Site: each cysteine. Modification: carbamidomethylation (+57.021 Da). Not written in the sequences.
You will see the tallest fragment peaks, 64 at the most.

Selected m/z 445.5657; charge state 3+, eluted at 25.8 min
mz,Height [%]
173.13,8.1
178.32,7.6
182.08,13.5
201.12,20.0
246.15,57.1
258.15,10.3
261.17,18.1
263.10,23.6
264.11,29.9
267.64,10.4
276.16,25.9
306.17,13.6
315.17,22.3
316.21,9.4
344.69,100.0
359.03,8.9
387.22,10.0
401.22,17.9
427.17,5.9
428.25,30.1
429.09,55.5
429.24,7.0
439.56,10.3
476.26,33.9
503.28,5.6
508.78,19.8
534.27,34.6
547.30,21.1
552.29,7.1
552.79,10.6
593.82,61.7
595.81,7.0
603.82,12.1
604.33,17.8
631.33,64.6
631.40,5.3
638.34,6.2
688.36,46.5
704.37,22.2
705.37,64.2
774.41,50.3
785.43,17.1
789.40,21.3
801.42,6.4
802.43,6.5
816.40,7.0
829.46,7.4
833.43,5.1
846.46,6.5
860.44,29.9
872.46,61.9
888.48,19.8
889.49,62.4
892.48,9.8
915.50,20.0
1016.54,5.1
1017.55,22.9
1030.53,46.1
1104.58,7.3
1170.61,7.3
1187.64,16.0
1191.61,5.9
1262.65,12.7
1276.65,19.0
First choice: GASSRATGIPDRF
Confidence: 99%
Share of listed intensity explained: 44%
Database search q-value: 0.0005
Taxon: Homo sapiens
Peak assignments: y4+ = 534.27 | y4++ = 267.64 | y6+ = 704.37 | y11++ = 603.82 | z2+ = 306.17 | z5+ = 631.33 | z6+ = 688.36 | z7+ = 789.40 | z8+ = 860.44 | z9+ = 1016.54 | z9++ = 508.78 | z10++ = 552.29 | z11++ = 595.81 | b9+ = 801.42 | b9++ = 401.22 | c5+ = 476.26 | c6+ = 547.30 | c8+ = 705.37 | c10+ = 915.50 | c11+ = 1030.53 | c12++ = 593.82 | z9+H+ = 1017.55 | z10+H+ = 1104.58 | z11+H+ = 1191.61 | z12+H+ = 1262.65 | p-H2O+++ = 439.56 | b9+ iso1 = 802.43

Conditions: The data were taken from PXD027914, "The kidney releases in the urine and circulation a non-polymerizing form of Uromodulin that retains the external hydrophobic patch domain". The origin of the sample is Homo sapiens. Experimental condition: method: Orbitrap Fusion Lumos, chymotrypsin digest, EThcD. The enzyme used for digestion was chymotrypsin. Fragmentation: EThcD.